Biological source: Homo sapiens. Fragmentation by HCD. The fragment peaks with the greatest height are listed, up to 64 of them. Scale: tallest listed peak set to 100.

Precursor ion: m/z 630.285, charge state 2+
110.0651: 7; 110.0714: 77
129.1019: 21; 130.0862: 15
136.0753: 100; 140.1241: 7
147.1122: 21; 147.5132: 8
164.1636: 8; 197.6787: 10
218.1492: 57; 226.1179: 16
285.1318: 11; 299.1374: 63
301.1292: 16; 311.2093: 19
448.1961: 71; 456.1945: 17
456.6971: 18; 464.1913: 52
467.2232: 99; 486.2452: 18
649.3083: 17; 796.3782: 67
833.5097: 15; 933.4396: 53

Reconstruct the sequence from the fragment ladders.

Charge 2+ and m/z 630.285 put the neutral mass of the precursor at 1258.555 Da.

Start at 19.018 (water plus a proton) and follow the y series from the C-terminus:
y1 147.1122: +128.0944 = K
y2 218.1492: +71.0370 = A
y4 486.2452: +268.0960 = possibly H + M (order not shown)
y5 649.3083: +163.0631 = Y
y6 796.3782: +147.0699 = F
y7 933.4396: +137.0614 = H
Last y -> MH+ (whole peptide): 326.12 = tentatively Y + Y

The steps fix [326.12 Da]HFY[268.0960 Da]AK, where a mass stands for residues that they leave open.

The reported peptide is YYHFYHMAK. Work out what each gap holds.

YY weighs 326.127, for the gap of 326.12.
HM weighs 268.099, for the gap of 268.0960.
The peptide's calculated mass is 1258.559 Da.

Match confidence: firm
Interpreted peaks: 136.0753 = imm(Y), 467.2232 = y7^2, 110.0714 = imm(H), 448.1961 = int YHF, 796.3782 = y6, 299.1374 = a2, 218.1492 = y2, 933.4396 = y7, 464.1913 = b3, 147.1122 = y1, 129.1019 = y1-H2O, 456.6971 = b6^2 isotope, 486.2452 = y4, 649.3083 = y5, 456.1945 = b6^2, 301.1292 = int YH, 130.0862 = y1-NH3, 285.1318 = int HF